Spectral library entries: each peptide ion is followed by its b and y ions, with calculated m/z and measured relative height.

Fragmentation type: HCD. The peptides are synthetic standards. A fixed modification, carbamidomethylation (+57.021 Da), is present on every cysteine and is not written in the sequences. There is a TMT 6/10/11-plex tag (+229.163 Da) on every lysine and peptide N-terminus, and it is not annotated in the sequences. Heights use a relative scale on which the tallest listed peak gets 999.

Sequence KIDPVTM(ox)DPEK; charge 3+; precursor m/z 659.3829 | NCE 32
• 1161.602 — 100 (y8)
• 1011.660 — 20 (b5)
• 965.481 — 30 (y6)
• 864.433 — 20 (y5)
• 815.539 — 60 (b3)
• 717.398 — 50 (y4)
• 687.889 — 140 (b8++)
• 630.375 — 20 (b7++)
• 602.371 — 360 (y3)
• 587.428 — 10 (b1)
• 581.305 — 10 (y8++)
• 556.858 — 50 (b6++)
• 506.334 — 110 (b5++)
• 505.318 — 20 (y2)
• 456.800 — 30 (b4++)
• 408.273 — 999 (b3++)
• 376.276 — 40 (y1)
• 350.760 — 10 (b2++)
• 301.689 — 40 (y3++)
• 294.218 — 10 (b1++)

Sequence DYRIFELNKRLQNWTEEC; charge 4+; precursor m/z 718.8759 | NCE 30
• 1105.067 — 30 (y15++)
• 910.470 — 30 (y12++)
• 898.818 — 340 (b17+++)
• 855.804 — 320 (b16+++)
• 843.435 — 999 (y17+++)
• 812.790 — 100 (b15+++)
• 779.107 — 60 (b14+++)
• 717.081 — 80 (b13+++)
• 636.380 — 10 (b11+++)
• 598.686 — 40 (b10+++)
• 538.181 — 10 (y4)
• 527.282 — 60 (b6++)
• 345.197 — 899 (b1)
• 332.684 — 80 (b3++)
• 308.091 — 70 (y2)
• 179.048 — 490 (y1)

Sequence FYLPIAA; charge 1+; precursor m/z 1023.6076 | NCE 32
• 934.560 — 10 (b6)
• 863.523 — 40 (b5)
• 750.439 — 40 (b4)
• 653.386 — 669 (b3)
• 540.302 — 999 (b2)
• 484.313 — 20 (y5)
• 377.239 — 460 (b1)
• 371.229 — 90 (y4)
• 274.176 — 20 (y3)

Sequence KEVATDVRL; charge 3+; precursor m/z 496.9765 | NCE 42
• 1102.651 — 10 (b6)
• 902.494 — 20 (y8)
• 773.452 — 20 (y7)
• 674.383 — 30 (y6)
• 603.346 — 10 (y5)
• 601.363 — 40 (b7++)
• 551.829 — 999 (b6++)
• 502.298 — 10 (y4)
• 494.316 — 90 (b5++)
• 443.792 — 140 (b4++)
• 408.273 — 160 (b3++)
• 387.271 — 839 (y3)
• 358.739 — 290 (b2++)
• 294.218 — 40 (b1++)
• 288.203 — 40 (y2)
• 132.102 — 20 (y1)

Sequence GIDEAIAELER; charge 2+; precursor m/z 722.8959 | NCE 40
• 1270.673 — 166 (b10)
• 1158.600 — 61 (y10)
• 1045.516 — 151 (y9)
• 1028.546 — 318 (b8)
• 930.489 — 590 (y8)
• 899.504 — 288 (b7)
• 828.466 — 469 (b6)
• 801.446 — 379 (y7)
• 730.409 — 91 (y6)
• 715.382 — 999 (b5)
• 644.345 — 424 (b4)
• 617.325 — 121 (y5)
• 546.288 — 76 (y4)
• 515.303 — 620 (b3)
• 417.246 — 348 (y3)
• 400.276 — 136 (b2)
• 304.162 — 76 (y2)
• 287.192 — 288 (b1)
• 175.119 — 893 (y1)

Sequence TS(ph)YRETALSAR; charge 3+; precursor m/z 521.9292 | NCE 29
• 747.400 — 130 (y7)
• 695.334 — 40 (b10++)
• 618.357 — 100 (y6)
• 616.300 — 60 (b8++)
• 533.786 — 999 (y9++)
• 517.309 — 90 (y5)
• 498.216 — 80 (b2)
• 473.715 — 50 (b5++)
• 452.254 — 70 (y8++)
• 446.272 — 60 (y4)
• 409.194 — 130 (b4++)
• 333.188 — 50 (y3)
• 246.156 — 20 (y2)
• 175.119 — 190 (y1)

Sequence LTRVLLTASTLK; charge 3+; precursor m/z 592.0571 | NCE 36
• 1398.888 — 100 (b11)
• 1285.804 — 90 (b10)
• 1184.756 — 80 (b9)
• 1174.761 — 50 (y9)
• 1097.724 — 90 (b8)
• 1075.692 — 90 (y8)
• 1026.687 — 120 (b7)
• 962.608 — 210 (y7)
• 925.640 — 80 (b6)
• 849.524 — 599 (y6)
• 748.477 — 619 (y5)
• 716.458 — 170 (y11++)
• 699.948 — 170 (b11++)
• 677.440 — 919 (y4)
• 665.935 — 40 (y10++)
• 643.406 — 390 (b10++)
• 600.403 — 40 (b3)
• 592.882 — 400 (b9++)
• 590.407 — 500 (y3)
• 549.366 — 370 (b8++)
• 513.847 — 350 (b7++)
• 489.360 — 719 (y2)
• 463.323 — 220 (b6++)
• 444.302 — 30 (b2)
• 406.781 — 240 (b5++)
• 376.276 — 999 (y1)
• 350.239 — 100 (b4++)
• 343.254 — 130 (b1)
• 300.705 — 340 (b3++)

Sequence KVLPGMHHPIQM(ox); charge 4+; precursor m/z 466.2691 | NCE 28
• 1084.695 — 30 (b6)
• 799.581 — 20 (b3)
• 679.910 — 280 (b8++)
• 611.381 — 879 (b7++)
• 566.341 — 909 (b11+++)
• 542.851 — 250 (b6++)
• 523.655 — 999 (b10+++)
• 504.249 — 30 (y4)
• 485.960 — 310 (b9+++)
• 477.331 — 210 (b5++)
• 453.609 — 789 (b8+++)
• 407.923 — 70 (b7+++)
• 400.294 — 170 (b3++)
• 343.752 — 30 (b2++)
• 294.218 — 20 (b1++)
• 294.112 — 110 (y2)
• 166.053 — 589 (y1)

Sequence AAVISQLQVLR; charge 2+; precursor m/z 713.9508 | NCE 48
• 1252.783 — 10 (b10)
• 1126.694 — 40 (y10)
• 1055.657 — 40 (y9)
• 1040.630 — 20 (b8)
• 956.589 — 50 (y8)
• 912.572 — 60 (b7)
• 843.505 — 60 (y7)
• 799.488 — 200 (b6)
• 756.473 — 30 (y6)
• 671.429 — 220 (b5)
• 628.414 — 40 (y5)
• 584.397 — 430 (b4)
• 515.330 — 60 (y4)
• 471.313 — 999 (b3)
• 387.271 — 80 (y3)
• 372.244 — 899 (b2)
• 301.207 — 639 (b1)
• 288.203 — 160 (y2)
• 175.119 — 809 (y1)

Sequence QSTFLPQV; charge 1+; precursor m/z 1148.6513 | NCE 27
• 1031.572 — 60 (b7)
• 903.514 — 10 (b6)
• 806.461 — 999 (b5)
• 693.377 — 310 (b4)
• 546.308 — 70 (b3)
• 456.282 — 10 (y4)
• 445.261 — 30 (b2)
• 358.229 — 40 (b1)
• 343.198 — 60 (y3)